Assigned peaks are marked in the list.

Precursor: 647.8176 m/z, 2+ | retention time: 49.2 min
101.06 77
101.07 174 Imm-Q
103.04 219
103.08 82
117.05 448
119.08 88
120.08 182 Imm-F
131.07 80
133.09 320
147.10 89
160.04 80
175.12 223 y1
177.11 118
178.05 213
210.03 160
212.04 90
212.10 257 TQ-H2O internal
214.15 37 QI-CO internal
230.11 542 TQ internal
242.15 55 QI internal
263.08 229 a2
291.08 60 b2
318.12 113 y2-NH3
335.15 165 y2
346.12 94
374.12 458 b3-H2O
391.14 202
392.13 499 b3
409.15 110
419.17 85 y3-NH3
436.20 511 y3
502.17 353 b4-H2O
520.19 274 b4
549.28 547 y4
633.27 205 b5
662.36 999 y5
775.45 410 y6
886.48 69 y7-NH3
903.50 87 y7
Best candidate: C(pyrocam)FTQILLTC(cam)R (35%); C(pyrocam)FTQILITC(cam)R (35%); none of these (30%)
These differ only by I and L, which have the same mass.
Observed mass: 1293.621 Da

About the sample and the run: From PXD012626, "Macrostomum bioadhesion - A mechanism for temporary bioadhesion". Organism: Macrostomum lignano. Proteolysis: trypsin. Instrument: Q Exactive; fragmentation: HCD.